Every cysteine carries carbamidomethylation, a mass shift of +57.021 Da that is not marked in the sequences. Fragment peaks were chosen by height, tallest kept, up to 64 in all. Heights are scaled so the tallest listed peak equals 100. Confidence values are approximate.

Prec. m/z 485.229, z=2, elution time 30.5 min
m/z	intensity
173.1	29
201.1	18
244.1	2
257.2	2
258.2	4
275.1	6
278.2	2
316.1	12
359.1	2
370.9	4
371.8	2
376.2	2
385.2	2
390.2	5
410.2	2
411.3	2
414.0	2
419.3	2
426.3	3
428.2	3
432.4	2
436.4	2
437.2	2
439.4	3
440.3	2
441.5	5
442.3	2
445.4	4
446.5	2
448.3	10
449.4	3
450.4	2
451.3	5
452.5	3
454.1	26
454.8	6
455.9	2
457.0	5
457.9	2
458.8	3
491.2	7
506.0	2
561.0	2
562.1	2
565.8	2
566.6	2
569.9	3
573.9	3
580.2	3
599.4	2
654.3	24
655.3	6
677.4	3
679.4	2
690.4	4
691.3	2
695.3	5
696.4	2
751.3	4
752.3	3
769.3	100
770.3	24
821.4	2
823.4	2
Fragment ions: 275.1 -> y(2); 390.2 -> y(3); 491.2 -> y(4); 654.3 -> y(5); 769.3 -> y(6); 201.1 -> b(2); 316.1 -> b(3); 580.2 -> b(5); 695.3 -> b(6); 823.4 -> b(7); 258.2 -> y(2)-NH3; 751.3 -> y(6)-H2O; 677.4 -> b(6)-H2O; 173.1 -> a(2); 655.3 -> y(5) M+1; 696.4 -> b(6) M+1; 770.3 -> y(6) M+1
ID: SLDYTDQK (confidence 0.99)
Share of listed intensity explained: 63%; Bonds covered: 6 of 7; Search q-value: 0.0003; Protein match: Uncharacterized protein (mhp445, Q600L0); Residues whose order the peaks leave open: S1-L2

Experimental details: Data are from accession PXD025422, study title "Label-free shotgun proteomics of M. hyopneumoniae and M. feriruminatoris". Organisms in this study: Mesomycoplasma hyopneumoniae 232 and Mycoplasma feriruminatoris. Conditions of this sample: strain: 232; material: cells; medium: Hayflick medium without glucose with 0.5% sodium pyruvate; time: 48 h growth. Proteins were cut into peptides with trypsin. Peptides were fragmented with CID and the spectra were recorded on LTQ Orbitrap Velos. Expect fragment mass errors of up to 0.5 m/z.